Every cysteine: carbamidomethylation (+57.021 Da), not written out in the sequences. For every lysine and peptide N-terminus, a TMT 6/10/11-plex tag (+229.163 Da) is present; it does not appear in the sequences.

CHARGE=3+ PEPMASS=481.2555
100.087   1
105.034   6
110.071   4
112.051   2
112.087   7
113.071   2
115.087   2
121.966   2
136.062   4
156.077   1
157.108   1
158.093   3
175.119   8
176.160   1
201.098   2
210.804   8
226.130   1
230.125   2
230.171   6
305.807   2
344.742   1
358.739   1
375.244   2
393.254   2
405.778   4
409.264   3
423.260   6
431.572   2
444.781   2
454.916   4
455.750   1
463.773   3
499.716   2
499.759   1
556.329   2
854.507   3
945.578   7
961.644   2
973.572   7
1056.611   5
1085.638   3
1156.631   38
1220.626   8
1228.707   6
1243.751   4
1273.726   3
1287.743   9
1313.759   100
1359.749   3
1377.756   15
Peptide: EKEQM(ox)M(ox)R
Confidence in the match: 90%
Mods: oxidation on M5 and oxidation on M6
Molecular formula: C53[13C]8H106N14[15N]2O19S2
Theoretical neutral mass: 1440.7471 Da
Backbone bonds with an ion: 4 of 6
Observed mass: 1440.745 Da
Peak labels: imm. R-NH3 (112.087), y1-H2O (157.108), y1-NH3 (158.093), y1 (175.119), whole tag (230.171), b2^2+ (358.739), b3^2+ (423.260), a4 (945.578), b4 (973.572), b5-CH4SO (1056.611)

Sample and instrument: The sample was taken from Homo sapiens. Recorded for this sample: strain: SPC2 induced pluripotent stem cell line; material: iPSC-derived alveolar epithelial type 2 cells; time: day 113 of differentiation; medium: CK+DCI medium, 3D Matrigel alveolospheres. Digestion: trypsin. The mass spectrometer was Q Exactive HF-X. Charge deconvolution was applied to those fragments whose charge was readable.